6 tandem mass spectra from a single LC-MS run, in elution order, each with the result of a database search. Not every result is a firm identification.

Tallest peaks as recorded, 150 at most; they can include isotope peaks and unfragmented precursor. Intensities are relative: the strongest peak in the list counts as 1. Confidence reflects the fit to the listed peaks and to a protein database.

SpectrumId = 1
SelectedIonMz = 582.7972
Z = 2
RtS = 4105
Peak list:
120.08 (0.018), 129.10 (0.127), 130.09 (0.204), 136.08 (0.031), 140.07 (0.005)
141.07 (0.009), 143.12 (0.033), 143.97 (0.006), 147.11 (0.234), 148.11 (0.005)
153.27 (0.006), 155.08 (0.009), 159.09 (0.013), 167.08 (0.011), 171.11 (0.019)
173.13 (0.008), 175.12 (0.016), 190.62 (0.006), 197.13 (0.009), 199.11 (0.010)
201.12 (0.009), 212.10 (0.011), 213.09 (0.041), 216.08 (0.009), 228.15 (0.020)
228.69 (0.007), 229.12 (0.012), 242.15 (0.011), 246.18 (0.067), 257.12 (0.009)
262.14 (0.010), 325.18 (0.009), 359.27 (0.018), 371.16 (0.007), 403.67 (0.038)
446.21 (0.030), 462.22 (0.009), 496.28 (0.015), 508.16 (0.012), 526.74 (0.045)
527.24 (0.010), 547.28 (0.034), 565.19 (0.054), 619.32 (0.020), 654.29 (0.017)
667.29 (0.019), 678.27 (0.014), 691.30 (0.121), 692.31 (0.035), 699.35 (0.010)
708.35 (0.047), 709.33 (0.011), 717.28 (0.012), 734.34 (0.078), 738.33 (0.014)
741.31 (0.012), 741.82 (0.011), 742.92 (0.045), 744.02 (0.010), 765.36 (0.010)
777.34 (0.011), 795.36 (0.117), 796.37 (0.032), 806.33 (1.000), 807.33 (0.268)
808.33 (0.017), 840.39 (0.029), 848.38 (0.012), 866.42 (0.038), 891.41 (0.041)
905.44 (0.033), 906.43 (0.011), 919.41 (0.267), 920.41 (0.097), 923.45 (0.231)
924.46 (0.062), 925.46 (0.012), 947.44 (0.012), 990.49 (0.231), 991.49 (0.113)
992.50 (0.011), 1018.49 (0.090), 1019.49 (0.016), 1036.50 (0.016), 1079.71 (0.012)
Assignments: 806.33: b9 | 807.33: b9 M+1 | 919.41: b10 | 147.11: y1 | 990.49: a11 | 923.45: y9 | 130.09: y1-NH3 | 991.49: a11 M+1 | 920.41: b10 M+1 | 1018.49: b11 | 246.18: y2 | 924.46: y9 M+1 | 708.35: y6 | 891.41: a10 | 213.09: PD internal | 866.42: y8 | 547.28: y11 2+ | 905.44: y9-H2O | 143.12: GI-CO internal | 171.11: GI internal | 359.27: y3 | 808.33: b9 M+2 | 1019.49: b11 M+1 | 496.28: y4 | 925.46: y9 M+2 | 992.50: a11 M+2 | 906.43: y9-NH3 | 242.15: b3 | 462.22: y9 2+
Putative peptide: AGIGASPDDLVK plus a sodium ion in place of a proton (+21.982 Da), site not determined, 90%

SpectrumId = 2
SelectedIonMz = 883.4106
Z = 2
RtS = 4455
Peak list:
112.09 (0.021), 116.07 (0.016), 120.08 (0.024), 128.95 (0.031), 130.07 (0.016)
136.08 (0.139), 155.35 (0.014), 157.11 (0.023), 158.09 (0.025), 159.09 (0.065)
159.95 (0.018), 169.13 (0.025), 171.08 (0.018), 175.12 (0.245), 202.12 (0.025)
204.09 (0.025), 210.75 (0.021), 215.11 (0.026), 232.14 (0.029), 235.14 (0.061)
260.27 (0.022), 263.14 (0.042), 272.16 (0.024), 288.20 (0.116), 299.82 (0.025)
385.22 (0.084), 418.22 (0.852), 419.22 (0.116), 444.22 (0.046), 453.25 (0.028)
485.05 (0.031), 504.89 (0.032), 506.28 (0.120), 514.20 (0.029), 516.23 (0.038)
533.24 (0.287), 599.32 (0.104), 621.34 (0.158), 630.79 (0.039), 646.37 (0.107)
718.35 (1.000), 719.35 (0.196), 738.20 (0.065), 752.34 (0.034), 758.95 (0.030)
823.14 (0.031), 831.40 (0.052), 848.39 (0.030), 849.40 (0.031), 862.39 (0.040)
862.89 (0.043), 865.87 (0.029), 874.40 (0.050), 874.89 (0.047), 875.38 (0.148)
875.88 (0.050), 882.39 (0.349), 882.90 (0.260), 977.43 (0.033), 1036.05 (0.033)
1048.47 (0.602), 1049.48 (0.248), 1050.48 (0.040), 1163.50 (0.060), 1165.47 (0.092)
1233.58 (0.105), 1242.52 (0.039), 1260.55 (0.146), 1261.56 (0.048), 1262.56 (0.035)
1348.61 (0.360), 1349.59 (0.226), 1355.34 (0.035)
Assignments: 718.35: b6 | 418.22: y3 | 1048.47: y9 | 1348.61: b12 | 533.24: y4 | 1049.48: y9 M+1 | 175.12: y1 | 719.35: b6 M+1 | 1260.55: y11 | 136.08: imm(Y) | 506.28: b4 | 419.22: y3 M+1 | 1233.58: b11 | 235.14: a2 | 1163.50: y10 | 874.40: prec-H2O 2+ | 1261.56: y11 M+1 | 874.89: prec-NH3 2+ | 263.14: b2 | 1050.48: y9 M+2 | 1242.52: y11-H2O | 630.79: y11 2+ | 516.23: y9-NH3 2+ | 1262.56: y11 M+2 | 752.34: y13 2+ | 977.43: y8 | 849.40: y7 M+1 | 848.39: y7 | 232.14: y2 | 215.11: y2-NH3 | 158.09: y1-NH3 | 157.11: y1-H2O | 112.09: imm(R-NH3)
Putative peptide: VYSRPN(deam)AESIDDWGR, 99%
Explained intensity: 67%

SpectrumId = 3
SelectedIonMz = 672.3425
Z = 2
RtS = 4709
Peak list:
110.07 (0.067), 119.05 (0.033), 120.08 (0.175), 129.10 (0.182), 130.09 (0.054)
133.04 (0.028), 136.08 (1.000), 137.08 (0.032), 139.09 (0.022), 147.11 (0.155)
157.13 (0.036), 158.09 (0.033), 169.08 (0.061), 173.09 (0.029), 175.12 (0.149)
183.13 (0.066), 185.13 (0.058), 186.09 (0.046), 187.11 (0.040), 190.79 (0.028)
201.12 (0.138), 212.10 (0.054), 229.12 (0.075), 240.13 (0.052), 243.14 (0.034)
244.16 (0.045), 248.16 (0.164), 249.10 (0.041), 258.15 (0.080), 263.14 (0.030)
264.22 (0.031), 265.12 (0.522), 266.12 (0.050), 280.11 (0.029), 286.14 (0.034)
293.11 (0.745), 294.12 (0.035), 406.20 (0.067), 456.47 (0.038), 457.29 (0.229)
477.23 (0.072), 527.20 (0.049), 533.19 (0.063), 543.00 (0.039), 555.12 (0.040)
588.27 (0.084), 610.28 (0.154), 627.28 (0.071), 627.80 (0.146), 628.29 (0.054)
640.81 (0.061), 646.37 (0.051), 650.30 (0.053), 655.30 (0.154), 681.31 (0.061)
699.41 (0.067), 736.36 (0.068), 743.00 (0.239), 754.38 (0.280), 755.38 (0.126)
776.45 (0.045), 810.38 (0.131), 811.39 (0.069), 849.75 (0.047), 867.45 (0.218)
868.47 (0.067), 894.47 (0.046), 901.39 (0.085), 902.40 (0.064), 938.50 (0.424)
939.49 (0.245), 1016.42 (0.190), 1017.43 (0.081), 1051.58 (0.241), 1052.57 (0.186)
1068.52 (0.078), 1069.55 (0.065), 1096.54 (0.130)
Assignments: 136.08: imm(Y) | 293.11: b2 | 265.12: a2 | 938.50: y9 | 754.38: y7 | 939.49: y9 M+1 | 1051.58: y10 | 867.45: y8 | 248.16: y2 | 147.11: y1 | 655.30: y6 | 1096.54: b10 | 755.38: y7 M+1 | 477.23: b4 | 736.36: y7-H2O | 406.20: b3 | 185.13: IA internal | 130.09: y1-NH3 | 266.12: a2 M+1 | 186.09: GQ internal | 157.13: IA-CO internal | 294.12: b2 M+1 | 243.14: EI internal | 158.09: GQ-CO internal | 137.08: imm(Y) M+1
Putative peptide: YEIAIVGQAETK with a sodium ion in place of a proton (+21.982 Da); the site is not settled, 90%

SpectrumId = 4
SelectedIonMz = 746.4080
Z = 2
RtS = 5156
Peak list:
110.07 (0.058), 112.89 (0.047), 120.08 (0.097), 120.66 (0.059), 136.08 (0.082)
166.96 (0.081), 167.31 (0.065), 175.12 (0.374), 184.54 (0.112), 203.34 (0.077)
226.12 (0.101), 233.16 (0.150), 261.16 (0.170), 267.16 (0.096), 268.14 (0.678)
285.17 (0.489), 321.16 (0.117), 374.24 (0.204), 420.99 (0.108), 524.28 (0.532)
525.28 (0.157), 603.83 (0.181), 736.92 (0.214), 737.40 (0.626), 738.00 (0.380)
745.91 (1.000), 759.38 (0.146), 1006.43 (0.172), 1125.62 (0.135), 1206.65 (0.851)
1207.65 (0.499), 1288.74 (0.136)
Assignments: 745.91: prec 2+ | 1206.65: y10 | 268.14: b2-NH3 | 737.40: prec-NH3 2+ | 524.28: y4 | 1207.65: y10 M+1 | 285.17: b2 | 175.12: y1 | 374.24: ILF internal | 603.83: y10 2+ | 261.16: LF internal | 525.28: y4 M+1 | 233.16: LF-CO internal | 321.16: y2-NH3 | 120.08: imm(F) | 267.16: b2-H2O | 136.08: imm(Y)
Putative peptide: QRPPILFDSVYR picked at isotope +1, 65%

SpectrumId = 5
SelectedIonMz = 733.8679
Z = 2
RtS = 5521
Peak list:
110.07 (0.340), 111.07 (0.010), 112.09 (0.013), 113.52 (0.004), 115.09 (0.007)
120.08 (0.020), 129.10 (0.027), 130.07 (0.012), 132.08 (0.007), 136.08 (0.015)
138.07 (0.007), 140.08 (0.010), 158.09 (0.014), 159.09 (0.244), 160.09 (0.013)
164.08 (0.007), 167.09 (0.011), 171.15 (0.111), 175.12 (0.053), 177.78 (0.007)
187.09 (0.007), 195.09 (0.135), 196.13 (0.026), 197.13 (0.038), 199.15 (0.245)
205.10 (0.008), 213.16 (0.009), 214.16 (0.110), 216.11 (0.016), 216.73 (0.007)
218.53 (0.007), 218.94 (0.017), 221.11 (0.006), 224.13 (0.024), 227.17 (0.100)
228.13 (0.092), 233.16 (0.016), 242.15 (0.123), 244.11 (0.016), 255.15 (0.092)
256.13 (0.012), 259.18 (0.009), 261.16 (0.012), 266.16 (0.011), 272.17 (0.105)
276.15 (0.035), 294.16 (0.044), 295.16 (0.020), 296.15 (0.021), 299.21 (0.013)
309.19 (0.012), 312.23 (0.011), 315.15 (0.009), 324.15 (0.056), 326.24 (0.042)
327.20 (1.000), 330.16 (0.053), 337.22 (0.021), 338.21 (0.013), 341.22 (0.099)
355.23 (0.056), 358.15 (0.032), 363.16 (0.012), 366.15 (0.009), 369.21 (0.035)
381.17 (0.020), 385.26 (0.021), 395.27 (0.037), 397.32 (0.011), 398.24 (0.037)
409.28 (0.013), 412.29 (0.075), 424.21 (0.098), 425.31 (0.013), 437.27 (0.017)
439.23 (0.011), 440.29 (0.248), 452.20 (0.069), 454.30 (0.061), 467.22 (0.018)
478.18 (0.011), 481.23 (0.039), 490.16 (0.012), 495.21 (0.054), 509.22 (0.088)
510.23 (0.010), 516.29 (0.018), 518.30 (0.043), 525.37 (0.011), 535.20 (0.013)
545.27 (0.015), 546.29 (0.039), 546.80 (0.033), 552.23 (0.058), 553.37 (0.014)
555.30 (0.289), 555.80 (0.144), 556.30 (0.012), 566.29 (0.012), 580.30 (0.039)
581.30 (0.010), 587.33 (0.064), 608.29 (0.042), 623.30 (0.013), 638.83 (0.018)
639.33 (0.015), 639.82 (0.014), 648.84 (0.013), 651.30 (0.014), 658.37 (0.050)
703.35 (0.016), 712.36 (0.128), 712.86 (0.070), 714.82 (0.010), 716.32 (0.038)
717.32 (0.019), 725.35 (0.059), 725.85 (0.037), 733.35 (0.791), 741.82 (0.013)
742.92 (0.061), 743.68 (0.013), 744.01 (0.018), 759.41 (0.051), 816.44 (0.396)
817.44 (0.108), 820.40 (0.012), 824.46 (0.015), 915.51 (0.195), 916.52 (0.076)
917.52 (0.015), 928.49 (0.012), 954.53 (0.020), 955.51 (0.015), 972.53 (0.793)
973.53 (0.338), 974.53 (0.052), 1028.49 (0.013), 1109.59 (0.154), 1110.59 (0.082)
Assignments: 972.53: y10 | 816.44: y8 | 110.07: imm(H) | 973.53: y10 M+1 | 555.30: y11 2+ | 159.09: imm(W) | 915.51: y9 | 1109.59: y11 | 555.80: y11 2+ M+1 | 195.09: HG internal | 817.44: y8 M+1 | 272.17: y2 | 255.15: y2-NH3 | 1110.59: y11 M+1 | 916.52: y9 M+1 | 587.33: y5 | 725.35: prec-NH3 2+ | 552.23: b5 | 495.21: b4 | 175.12: y1 | 330.16: a3 | 974.53: y10 M+2 | 759.41: y7 | 658.37: y6 | 294.16: HGV internal | 546.29: y11-H2O 2+ | 725.85: prec-NH3 2+ M+1 | 546.80: y11-H2O 2+ M+1 | 358.15: b3 | 385.26: y3 | 954.53: y10-H2O | 381.17: GWH internal | 467.22: b10-H2O 2+ | 516.29: y4 | 216.11: GW-CO internal | 244.11: GW internal | 917.52: y9 M+2 | 955.51: y10-NH3 | 158.09: y1-NH3 | 639.82: y12-NH3 2+ | 651.30: b6 | 623.30: a6 | 160.09: imm(W) M+1 | 112.09: imm(R-NH3) | 556.30: y11 2+ M+2 | 167.09: HG-CO internal | 111.07: imm(H) M+1
Putative peptide: (carb)-AGWHGVGTAAMLPR, 85%
Explained intensity: 48%

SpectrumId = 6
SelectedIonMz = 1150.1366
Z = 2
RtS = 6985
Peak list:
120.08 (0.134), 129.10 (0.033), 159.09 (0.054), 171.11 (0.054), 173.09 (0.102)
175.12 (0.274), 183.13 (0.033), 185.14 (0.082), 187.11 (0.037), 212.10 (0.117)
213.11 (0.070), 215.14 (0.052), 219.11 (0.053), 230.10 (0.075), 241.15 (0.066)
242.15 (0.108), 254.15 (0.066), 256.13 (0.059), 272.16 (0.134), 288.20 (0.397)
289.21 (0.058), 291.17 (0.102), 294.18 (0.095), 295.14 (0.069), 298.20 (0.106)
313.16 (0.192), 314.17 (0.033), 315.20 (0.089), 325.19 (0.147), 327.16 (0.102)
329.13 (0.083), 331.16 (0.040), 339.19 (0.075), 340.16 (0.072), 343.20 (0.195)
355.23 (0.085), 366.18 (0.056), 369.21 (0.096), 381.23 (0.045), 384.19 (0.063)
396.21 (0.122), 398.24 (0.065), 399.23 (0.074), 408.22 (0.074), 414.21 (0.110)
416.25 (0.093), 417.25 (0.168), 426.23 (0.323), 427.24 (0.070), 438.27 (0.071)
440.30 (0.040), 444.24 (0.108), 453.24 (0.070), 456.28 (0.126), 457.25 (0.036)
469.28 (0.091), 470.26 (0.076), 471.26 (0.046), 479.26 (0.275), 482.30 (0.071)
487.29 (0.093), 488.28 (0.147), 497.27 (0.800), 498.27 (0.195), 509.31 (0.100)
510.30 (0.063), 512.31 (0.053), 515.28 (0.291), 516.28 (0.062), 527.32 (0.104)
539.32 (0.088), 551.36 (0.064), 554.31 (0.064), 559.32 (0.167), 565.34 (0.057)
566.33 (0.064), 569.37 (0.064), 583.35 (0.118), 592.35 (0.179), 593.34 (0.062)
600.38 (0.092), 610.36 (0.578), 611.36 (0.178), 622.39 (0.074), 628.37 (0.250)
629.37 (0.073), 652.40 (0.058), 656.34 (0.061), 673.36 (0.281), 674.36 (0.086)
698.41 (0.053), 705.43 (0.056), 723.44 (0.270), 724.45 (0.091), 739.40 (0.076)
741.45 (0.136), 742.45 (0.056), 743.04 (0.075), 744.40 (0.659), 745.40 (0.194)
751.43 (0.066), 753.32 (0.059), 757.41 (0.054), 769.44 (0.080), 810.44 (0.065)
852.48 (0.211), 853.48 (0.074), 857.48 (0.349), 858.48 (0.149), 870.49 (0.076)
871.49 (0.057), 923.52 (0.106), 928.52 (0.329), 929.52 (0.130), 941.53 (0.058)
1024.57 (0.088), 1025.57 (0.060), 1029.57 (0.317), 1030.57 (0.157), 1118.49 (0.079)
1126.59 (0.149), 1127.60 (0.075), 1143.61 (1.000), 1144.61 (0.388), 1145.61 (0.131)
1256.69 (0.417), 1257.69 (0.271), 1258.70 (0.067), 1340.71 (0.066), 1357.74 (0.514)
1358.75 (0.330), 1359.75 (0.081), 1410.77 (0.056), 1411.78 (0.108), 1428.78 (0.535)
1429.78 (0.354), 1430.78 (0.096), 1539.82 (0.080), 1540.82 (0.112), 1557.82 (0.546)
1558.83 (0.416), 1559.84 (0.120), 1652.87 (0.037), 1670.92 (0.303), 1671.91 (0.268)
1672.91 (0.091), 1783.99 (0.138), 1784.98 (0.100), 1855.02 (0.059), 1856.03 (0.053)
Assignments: 1143.61: y11 | 497.27: b6-H2O | 744.40: y7 | 610.36: b7-H2O | 1557.82: y15 | 1428.78: y14 | 1357.74: y13 | 1256.69: y12 | 1558.83: y15 M+1 | 288.20: y2 | 1144.61: y11 M+1 | 1429.78: y14 M+1 | 857.48: y8 | 1358.75: y13 M+1 | 928.52: y9 | 426.23: b5-H2O | 1029.57: y10 | 1670.92: y16 | 515.28: b6 | 673.36: y6 | 175.12: y1 | 1257.69: y12 M+1 | 723.44: b8-H2O | 628.37: b7 | 852.48: b9-H2O | 343.20: ATGL internal | 498.27: b6-H2O M+1 | 745.40: y7 M+1 | 611.36: b7-H2O M+1 | 417.25: y3 | 559.32: y5 | 1030.57: y10 M+1 | 1126.59: y11-NH3 | 858.48: y8 M+1 | 488.28: y4 | 1783.99: y17 | 741.45: b8 | 272.16: TGL internal | 1145.61: y11 M+2 | 1559.84: y15 M+2 | 1540.82: y15-H2O M+1 | 1411.78: y14-H2O M+1 | 242.15: GLA internal | 444.24: b5 | 923.52: b10-H2O | 173.09: b2 | 1784.98: y17 M+1 | 1430.78: y14 M+2 | 416.25: a5 | 487.29: a6 | 1024.57: b11-H2O | 674.36: y6 M+1 | 1359.75: y13 M+2 | 1539.82: y15-H2O | 870.49: b9 | 1127.60: y11-NH3 M+1 | 853.48: b9-H2O M+1 | 629.37: b7 M+1 | 427.24: b5-H2O M+1 | 1258.70: y12 M+2 | 254.15: TGL-H2O internal | 1340.71: y13-NH3 | 516.28: b6 M+1 | 656.34: y6-NH3 | 1025.57: b11-H2O M+1 | 1855.02: y18 | 256.13: b3-H2O | 289.21: y2 M+1 | 941.53: b10 | 871.49: b9 M+1 | 742.45: b8 M+1 | 1410.77: y14-H2O | 171.11: GL internal | 1856.03: y18 M+1 | 215.14: TI internal | 331.16: b4
Putative peptide: TATGLALLEATINTAIANAAEIR picked at isotope +1, 99%
Explained intensity: 71%

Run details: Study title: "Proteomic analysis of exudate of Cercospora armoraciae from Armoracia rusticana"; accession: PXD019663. The sample was sourced from Cercospora armoraciae. Experimental condition: material: hyphal exudate droplets; medium: potato dextrose agar; time: 20 days growth. Peptides were produced with trypsin as the protease. What were the spectra measured on? Orbitrap Fusion Lumos.